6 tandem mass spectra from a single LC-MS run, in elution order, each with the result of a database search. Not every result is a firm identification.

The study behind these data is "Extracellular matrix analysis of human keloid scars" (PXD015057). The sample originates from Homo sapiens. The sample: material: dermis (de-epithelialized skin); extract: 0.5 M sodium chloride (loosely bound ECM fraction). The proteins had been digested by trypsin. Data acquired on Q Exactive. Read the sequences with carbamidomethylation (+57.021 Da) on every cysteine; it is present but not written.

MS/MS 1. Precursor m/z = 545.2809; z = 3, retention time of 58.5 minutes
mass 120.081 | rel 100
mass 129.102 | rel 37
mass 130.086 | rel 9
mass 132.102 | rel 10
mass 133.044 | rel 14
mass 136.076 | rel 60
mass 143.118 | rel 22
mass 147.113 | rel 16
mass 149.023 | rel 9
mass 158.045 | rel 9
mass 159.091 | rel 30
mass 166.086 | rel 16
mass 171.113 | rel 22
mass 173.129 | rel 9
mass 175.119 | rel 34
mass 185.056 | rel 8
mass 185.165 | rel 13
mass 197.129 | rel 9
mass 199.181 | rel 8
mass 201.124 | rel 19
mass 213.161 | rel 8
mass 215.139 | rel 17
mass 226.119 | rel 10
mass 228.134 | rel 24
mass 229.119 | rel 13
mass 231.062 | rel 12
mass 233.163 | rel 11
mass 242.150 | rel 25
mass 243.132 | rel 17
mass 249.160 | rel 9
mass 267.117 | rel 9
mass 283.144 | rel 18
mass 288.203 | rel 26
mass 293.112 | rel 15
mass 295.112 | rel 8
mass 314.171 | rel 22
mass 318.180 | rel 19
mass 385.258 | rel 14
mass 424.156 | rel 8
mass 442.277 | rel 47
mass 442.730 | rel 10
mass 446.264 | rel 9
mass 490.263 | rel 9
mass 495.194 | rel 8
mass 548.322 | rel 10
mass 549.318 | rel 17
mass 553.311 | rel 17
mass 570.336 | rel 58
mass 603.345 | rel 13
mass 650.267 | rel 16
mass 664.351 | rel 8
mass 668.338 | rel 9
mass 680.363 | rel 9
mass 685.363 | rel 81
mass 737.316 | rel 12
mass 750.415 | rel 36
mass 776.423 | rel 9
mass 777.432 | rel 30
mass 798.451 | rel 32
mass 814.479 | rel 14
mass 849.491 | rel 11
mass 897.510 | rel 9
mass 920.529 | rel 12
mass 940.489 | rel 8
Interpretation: LEAMYEVIDQGPIR
Confidence in the match: confident
Assigned peaks: 136.076 = imm(Y); 175.119 = y1+; 215.139 = a2+; 243.132 = b2+; 288.203 = y2+; 314.171 = b3+; 385.258 = y3+; 424.156 = int. MYE; 442.277 = y4+; 495.194 = int. EAMY; 553.311 = y5-NH3+; 570.336 = y5+; 668.338 = y6-NH3+; 685.363 = y6+; 737.316 = b6+; 798.451 = y7+; 897.510 = y8+
Likely also present: GLAVFISDIR, 2+, precursor 545.82. Ions: 171.113 = b2+; 242.150 = b3+; 490.263 = y4+; 603.345 = y5+; 750.415 = y6+

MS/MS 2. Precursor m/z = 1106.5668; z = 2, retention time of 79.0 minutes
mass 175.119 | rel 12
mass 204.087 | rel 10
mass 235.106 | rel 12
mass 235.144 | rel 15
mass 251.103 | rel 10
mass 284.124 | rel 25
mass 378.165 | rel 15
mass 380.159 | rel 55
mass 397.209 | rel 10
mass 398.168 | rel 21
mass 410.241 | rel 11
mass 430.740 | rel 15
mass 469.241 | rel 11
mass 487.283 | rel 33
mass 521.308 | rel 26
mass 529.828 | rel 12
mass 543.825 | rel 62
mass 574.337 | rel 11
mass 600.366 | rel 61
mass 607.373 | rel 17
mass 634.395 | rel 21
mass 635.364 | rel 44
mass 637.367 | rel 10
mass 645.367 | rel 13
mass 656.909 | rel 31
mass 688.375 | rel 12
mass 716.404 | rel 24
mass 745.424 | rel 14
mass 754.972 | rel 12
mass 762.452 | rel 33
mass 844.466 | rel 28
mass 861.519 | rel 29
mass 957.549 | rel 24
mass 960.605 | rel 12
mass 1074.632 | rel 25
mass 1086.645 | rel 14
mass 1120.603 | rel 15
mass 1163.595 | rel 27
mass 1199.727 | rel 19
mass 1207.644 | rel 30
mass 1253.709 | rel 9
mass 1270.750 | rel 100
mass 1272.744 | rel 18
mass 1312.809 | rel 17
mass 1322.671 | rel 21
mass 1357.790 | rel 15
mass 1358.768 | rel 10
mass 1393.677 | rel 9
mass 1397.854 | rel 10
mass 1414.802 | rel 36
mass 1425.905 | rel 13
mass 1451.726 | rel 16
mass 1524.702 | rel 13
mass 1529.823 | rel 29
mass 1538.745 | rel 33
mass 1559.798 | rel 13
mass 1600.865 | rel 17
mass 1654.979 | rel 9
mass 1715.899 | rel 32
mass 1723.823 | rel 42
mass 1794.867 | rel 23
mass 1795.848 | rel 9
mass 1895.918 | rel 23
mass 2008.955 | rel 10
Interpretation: FSYVDADGSPVNVVQLNFLK
Confidence in the match: confident
Assigned peaks: 235.106 = b2+; 378.165 = int. YVD; 380.159 = b3-H2O+; 398.168 = b3+; 410.241 = int. PVNV; 521.308 = y4+; 634.395 = y5+; 637.367 = int. PVNVVQ; 745.424 = y6-NH3+; 762.452 = y6+; 861.519 = y7+; 1074.632 = y9+; 1253.709 = y11-NH3+; 1270.750 = y11+; 1357.790 = y12+; 1414.802 = y13+; 1529.823 = y14+; 1600.865 = y15+; 1715.899 = y16+

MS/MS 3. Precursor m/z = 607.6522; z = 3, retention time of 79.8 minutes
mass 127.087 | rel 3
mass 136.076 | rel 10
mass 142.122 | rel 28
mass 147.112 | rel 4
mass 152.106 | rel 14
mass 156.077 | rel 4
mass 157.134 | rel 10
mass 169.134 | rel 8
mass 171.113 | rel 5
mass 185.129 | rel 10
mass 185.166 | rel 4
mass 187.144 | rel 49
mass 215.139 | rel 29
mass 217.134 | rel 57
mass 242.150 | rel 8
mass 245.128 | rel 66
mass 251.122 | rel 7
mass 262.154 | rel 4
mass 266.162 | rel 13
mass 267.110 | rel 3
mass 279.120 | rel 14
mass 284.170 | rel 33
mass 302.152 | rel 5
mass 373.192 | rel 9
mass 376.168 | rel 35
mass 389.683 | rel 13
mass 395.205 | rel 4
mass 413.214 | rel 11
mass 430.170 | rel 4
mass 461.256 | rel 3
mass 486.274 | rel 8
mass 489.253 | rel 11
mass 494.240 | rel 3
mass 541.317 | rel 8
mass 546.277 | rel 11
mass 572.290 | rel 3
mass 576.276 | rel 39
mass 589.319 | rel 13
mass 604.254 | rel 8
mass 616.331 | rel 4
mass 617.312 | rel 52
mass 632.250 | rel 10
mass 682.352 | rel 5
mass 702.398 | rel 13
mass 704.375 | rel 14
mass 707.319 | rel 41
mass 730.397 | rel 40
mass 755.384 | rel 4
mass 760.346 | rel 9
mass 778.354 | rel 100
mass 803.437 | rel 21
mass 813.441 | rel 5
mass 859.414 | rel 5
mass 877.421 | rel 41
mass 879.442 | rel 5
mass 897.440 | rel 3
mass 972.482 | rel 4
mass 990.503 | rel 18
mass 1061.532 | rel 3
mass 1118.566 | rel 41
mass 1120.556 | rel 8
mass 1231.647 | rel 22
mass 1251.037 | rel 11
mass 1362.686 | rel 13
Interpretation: LTPFMLGALVAMYEHK
Confidence in the match: confident
Assigned peaks: 136.076 = imm(Y); 147.112 = y1+; 157.134 = int. AL-CO; 171.113 = int. LG; 185.129 = int. AL; 187.144 = a2+; 215.139 = b2+; 217.134 = int. PF-CO; 242.150 = int. LGA; 245.128 = int. PF; 266.162 = y2-H2O+; 267.110 = int. EH; 284.170 = y2+; 302.152 = int. MLG; 373.192 = int. MLGA; 376.168 = int. PFM; 389.683 = y6++; 395.205 = y3-H2O+; 413.214 = y3+; 430.170 = int. YEH; 489.253 = int. PFML; 546.277 = int. PFMLG; 572.290 = b5-H2O+; 576.276 = y4+; 616.331 = y11++; 617.312 = int. PFMLGA; 707.319 = y5+; 755.384 = y13++; 760.346 = y6-H2O+; 778.354 = y6+; 813.441 = b8-H2O+; 859.414 = y7-H2O+; 877.421 = y7+; 972.482 = y8-H2O+; 990.503 = y8+; 1061.532 = y9+; 1118.566 = y10+; 1231.647 = y11+; 1362.686 = y12+

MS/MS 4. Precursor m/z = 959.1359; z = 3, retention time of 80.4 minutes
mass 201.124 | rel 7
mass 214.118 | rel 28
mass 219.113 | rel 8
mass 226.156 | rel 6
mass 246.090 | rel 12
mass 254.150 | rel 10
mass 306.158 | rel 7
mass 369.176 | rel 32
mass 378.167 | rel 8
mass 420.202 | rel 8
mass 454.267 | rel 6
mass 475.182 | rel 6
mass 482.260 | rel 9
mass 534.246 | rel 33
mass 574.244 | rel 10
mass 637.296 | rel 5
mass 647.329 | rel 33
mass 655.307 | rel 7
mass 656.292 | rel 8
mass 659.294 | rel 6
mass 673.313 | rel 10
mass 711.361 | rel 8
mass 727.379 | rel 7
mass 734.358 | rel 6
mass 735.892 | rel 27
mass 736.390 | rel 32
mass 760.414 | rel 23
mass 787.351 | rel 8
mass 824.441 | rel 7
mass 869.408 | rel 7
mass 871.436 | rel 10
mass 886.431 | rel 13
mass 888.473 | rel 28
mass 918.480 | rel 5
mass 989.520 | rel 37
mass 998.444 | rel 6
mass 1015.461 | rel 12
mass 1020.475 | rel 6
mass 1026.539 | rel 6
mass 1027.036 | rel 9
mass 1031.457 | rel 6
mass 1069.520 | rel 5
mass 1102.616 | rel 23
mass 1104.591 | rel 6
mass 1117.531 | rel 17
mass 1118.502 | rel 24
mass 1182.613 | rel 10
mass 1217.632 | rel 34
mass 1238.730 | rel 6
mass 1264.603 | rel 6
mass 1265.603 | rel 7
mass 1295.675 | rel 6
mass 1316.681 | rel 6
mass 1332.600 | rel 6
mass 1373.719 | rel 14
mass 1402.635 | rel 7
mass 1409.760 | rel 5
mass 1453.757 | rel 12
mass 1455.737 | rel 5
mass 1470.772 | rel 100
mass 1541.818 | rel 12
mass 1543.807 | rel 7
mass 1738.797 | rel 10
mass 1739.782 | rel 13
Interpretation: no reliable match

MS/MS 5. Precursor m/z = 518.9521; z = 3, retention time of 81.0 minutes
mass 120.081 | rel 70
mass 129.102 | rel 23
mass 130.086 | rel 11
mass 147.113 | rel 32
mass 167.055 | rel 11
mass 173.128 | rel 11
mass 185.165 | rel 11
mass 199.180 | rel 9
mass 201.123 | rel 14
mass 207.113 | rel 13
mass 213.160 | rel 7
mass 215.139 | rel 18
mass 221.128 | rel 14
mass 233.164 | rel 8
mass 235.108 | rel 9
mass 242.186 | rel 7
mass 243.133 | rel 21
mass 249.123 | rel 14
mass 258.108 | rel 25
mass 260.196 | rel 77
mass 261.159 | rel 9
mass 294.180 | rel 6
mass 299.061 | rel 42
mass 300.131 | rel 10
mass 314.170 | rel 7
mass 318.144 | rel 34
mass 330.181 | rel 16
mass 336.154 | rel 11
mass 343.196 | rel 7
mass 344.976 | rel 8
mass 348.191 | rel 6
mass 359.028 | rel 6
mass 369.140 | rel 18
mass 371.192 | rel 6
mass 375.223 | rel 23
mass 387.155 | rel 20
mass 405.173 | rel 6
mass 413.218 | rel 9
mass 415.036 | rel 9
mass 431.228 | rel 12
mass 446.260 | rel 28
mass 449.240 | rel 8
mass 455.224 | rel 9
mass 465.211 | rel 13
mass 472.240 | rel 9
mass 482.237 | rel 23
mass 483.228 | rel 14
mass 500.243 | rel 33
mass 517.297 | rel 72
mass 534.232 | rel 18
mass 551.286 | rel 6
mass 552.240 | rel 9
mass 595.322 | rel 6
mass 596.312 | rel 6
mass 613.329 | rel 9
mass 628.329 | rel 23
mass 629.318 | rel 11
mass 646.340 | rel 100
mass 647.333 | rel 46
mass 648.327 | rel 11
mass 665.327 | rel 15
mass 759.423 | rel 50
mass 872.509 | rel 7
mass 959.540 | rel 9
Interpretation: FSTFLSLLEAADLK
Confidence in the match: confident
Assigned peaks: 120.081 = imm(F); 129.102 = y1-H2O+; 130.086 = y1-NH3+; 147.113 = y1+; 173.128 = int. LS-CO; 201.123 = int. LS; 207.113 = a2+; 215.139 = int. LE-CO; 221.128 = int. TF-CO; 233.164 = int. FL-CO; 235.108 = b2+; 242.186 = y2-H2O+; 243.133 = int. LE; 249.123 = int. TF; 258.108 = int. AAD; 260.196 = y2+; 261.159 = int. FL; 314.170 = int. LEA; 318.144 = b3-H2O+; 330.181 = int. FLS-H2O; 336.154 = b3+; 348.191 = int. FLS; 371.192 = int. AADL; 375.223 = y3+; 446.260 = y4+; 449.240 = int. STFL; 465.211 = b4-H2O+; 483.228 = b4+; 517.297 = y5+; 596.312 = b5+; 628.329 = y6-H2O+; 629.318 = y6-NH3+; 646.340 = y6+; 665.327 = b6-H2O+; 759.423 = y7+; 872.509 = y8+; 959.540 = y9+

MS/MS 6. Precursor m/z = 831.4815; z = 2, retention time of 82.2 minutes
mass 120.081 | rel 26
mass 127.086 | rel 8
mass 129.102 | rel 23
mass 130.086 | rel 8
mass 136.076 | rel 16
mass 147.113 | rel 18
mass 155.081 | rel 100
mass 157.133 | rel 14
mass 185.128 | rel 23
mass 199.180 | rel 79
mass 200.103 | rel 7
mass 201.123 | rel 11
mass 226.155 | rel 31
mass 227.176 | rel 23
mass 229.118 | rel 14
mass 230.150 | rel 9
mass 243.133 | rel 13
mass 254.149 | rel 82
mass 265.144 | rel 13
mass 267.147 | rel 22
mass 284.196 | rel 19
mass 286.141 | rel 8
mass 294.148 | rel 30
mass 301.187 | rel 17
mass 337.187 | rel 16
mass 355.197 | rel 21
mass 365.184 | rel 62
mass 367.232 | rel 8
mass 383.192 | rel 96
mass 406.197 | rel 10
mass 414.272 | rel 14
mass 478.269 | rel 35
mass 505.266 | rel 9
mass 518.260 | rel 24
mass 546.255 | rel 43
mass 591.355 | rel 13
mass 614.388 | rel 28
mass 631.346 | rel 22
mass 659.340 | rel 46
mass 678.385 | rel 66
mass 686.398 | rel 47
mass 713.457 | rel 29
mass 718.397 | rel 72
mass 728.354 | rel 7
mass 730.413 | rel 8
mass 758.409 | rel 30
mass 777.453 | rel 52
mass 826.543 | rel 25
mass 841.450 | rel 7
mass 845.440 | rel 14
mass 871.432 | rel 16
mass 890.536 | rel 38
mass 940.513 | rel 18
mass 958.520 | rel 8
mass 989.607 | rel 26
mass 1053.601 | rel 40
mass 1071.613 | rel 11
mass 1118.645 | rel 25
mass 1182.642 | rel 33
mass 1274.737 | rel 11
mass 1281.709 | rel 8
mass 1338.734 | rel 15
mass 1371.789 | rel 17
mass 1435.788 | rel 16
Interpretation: LIPGVEYLVSIIAM(ox)K
Confidence in the match: confident
Assigned peaks: 129.102 = y1-H2O+; 130.086 = y1-NH3+; 136.076 = imm(Y); 147.113 = y1+; 199.180 = a2+; 227.176 = b2+; 230.150 = y2-CH4SO+; 254.149 = int. PGV; 286.141 = int. GVE; 294.148 = y2+; 301.187 = y3-CH4SO+; 365.184 = y3+; 367.232 = int. IPGV; 383.192 = int. PGVE; 406.197 = int. EYL; 414.272 = y4-CH4SO+; 478.269 = y4+; 505.266 = int. VEYL; 546.255 = int. PGVEY; 591.355 = y5+; 614.388 = y6-CH4SO+; 659.340 = int. PGVEYL; 678.385 = y6+; 686.398 = y13-CH4SO++; 713.457 = y7-CH4SO+; 718.397 = y13++; 777.453 = y7+; 826.543 = y8-CH4SO+; 890.536 = y8+; 989.607 = y9-CH4SO+; 1053.601 = y9+; 1071.613 = b10+; 1118.645 = y10-CH4SO+; 1182.642 = y10+; 1274.737 = y12-CH4SO+; 1281.709 = y11+; 1338.734 = y12+; 1371.789 = y13-CH4SO+; 1435.788 = y13+